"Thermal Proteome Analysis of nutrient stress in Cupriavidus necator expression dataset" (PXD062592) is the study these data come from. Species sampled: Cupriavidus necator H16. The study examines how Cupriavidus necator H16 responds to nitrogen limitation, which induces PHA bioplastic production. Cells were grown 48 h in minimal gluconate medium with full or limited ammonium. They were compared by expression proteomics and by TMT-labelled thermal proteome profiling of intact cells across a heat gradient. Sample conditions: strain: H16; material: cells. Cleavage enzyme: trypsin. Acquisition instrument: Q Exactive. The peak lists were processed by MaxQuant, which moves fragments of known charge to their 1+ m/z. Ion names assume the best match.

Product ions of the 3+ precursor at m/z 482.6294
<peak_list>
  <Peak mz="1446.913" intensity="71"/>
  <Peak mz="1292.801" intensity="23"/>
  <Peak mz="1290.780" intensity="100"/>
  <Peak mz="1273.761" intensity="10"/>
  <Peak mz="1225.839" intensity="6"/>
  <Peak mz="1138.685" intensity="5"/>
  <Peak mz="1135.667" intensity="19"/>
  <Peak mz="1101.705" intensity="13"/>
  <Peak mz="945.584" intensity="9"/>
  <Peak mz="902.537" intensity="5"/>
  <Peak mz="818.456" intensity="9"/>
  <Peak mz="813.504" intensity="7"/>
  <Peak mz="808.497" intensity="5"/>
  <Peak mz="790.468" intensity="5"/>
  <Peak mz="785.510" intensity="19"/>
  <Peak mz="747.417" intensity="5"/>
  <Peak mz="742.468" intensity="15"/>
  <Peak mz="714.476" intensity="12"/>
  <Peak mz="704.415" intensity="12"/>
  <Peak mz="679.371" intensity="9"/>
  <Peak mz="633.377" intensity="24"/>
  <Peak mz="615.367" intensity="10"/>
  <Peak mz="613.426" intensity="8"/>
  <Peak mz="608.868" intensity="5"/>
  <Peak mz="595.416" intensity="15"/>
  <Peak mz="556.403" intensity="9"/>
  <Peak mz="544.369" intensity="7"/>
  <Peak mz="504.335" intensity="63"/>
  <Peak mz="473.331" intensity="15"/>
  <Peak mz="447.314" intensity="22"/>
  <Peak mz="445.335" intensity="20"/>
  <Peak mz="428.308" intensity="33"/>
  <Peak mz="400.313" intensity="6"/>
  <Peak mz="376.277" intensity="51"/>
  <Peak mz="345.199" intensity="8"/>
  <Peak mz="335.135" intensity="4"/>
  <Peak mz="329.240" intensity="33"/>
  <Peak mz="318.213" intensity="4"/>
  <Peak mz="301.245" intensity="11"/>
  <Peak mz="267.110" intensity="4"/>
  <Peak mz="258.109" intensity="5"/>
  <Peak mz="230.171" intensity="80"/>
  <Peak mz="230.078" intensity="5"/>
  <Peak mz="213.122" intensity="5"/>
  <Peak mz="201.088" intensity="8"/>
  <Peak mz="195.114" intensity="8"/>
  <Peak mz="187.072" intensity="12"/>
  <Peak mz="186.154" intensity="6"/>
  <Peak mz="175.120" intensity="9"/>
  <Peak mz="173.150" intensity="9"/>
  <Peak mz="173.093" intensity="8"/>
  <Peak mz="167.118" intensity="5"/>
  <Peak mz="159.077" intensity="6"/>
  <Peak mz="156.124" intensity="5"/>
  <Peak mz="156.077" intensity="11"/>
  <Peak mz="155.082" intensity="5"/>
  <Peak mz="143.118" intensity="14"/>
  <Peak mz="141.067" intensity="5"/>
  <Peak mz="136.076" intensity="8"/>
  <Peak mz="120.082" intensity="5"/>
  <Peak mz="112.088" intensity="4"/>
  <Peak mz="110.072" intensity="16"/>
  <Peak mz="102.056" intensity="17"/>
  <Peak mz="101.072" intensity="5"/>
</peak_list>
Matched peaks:
ion	m/z
y1 +K[TMT6plex]	376.28
y2 +A	447.31
y3 +G	504.34
y4 +E	633.38
y5 +A	704.42
b3 +VVK[TMT6plex]	556.40
b4 +G	613.43
b5 +E	742.47
b6 +A	813.50
y4-H2O	615.37
b4-H2O	595.42
a5	714.48
a6	785.51
internal GEA	258.11
Imm-E	102.06
intact tag	230.17
Possible sequences:
  VVK[TMT6plex]GEAEGAK[TMT6plex] | very strong
Mods: a TMT 6/10/11-plex tag on K3 and a TMT 6/10/11-plex tag on K10
Formula: C58[13C]8H114N14[15N]2O19
Calculated monoisotopic mass: 1444.8655 Da
Explained intensity: 38%
Cleavages seen: 7 of 9
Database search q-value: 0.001
Protein: Ribosome-recycling factor (frr, Q0KA19)
Protein positions: 117-126
Order not shown by the fragments: V1-K3